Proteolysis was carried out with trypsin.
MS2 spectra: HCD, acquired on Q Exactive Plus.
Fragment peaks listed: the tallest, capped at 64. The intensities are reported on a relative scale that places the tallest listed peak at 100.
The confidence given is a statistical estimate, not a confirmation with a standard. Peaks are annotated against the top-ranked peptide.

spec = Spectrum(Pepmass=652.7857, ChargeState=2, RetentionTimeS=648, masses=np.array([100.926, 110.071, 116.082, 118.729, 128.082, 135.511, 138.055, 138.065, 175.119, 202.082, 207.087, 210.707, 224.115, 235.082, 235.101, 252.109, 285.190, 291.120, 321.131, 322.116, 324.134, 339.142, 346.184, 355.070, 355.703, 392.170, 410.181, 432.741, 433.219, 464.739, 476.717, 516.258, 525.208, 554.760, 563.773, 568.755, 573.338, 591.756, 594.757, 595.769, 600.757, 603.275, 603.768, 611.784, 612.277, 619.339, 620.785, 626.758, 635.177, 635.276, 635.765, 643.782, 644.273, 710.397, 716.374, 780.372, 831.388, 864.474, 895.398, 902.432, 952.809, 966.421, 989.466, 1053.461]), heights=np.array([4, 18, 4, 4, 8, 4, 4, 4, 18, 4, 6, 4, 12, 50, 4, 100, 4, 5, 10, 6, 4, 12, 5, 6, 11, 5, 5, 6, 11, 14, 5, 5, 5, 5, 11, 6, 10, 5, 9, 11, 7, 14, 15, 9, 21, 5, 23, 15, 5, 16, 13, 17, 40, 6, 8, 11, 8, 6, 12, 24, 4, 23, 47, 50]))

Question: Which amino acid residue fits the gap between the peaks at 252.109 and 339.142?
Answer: With a residue mass of 87.032, serine (S) matches the gap of 87.033.

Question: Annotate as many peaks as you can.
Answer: y1 at 175.119; y4 at 346.184; y5 at 433.219; y8 at 780.372; y9 at 895.398; y10 at 966.421; y11 at 1053.461; y12++ at 595.769; b2 at 252.109; b3 at 339.142; b4 at 410.181; b5 at 525.208; y6-CH4SO at 516.258; y8-CH4SO at 716.374; y10-CH4SO at 902.432; y11-CH4SO at 989.466; b2-NH3 at 235.082; b3-H2O at 321.131; b3-NH3 at 322.116; b4-H2O at 392.170; a2 at 224.115; p-CH4SO++ at 620.785; p-H2O++ at 643.782; p-NH3++ at 644.273; SGG internal at 202.082; Imm-H at 110.071

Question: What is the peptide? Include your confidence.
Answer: NHSADSLM[Oxidation]SGGGR
Match confidence: 99%
Close rivals: none close

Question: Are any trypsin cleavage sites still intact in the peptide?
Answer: No, none.

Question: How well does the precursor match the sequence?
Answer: The theoretical m/z is 652.7860, which gives an error of -0.5 ppm.

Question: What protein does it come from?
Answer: Arf-GAP domain-containing protein (AXG93_411s1150, A0A176VFM5), residues 188 to 200.